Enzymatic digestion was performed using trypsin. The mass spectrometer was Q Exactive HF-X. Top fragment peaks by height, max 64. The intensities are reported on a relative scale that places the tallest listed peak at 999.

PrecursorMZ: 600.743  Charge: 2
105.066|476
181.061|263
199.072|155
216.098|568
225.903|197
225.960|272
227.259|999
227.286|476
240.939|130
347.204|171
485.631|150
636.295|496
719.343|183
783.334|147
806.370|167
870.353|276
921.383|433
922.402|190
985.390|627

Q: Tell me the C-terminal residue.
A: R, arginine.

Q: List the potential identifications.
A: SQDSM(+15.99)SSDTAR 99%

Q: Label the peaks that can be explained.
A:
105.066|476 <?>
181.061|263 <?>
199.072|155 <b(2)-NH3>
216.098|568 <b(2)>
225.903|197 <?>
225.960|272 <?>
227.259|999 <?>
227.286|476 <?>
240.939|130 <?>
347.204|171 <y(3)>
485.631|150 <?>
636.295|496 <y(6)>
719.343|183 <?>
783.334|147 <y(7)>
806.370|167 <y(8)-CH4SO>
870.353|276 <?>
921.383|433 <?>
922.402|190 <?>
985.390|627 <y(9)>

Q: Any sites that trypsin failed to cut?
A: No site was missed.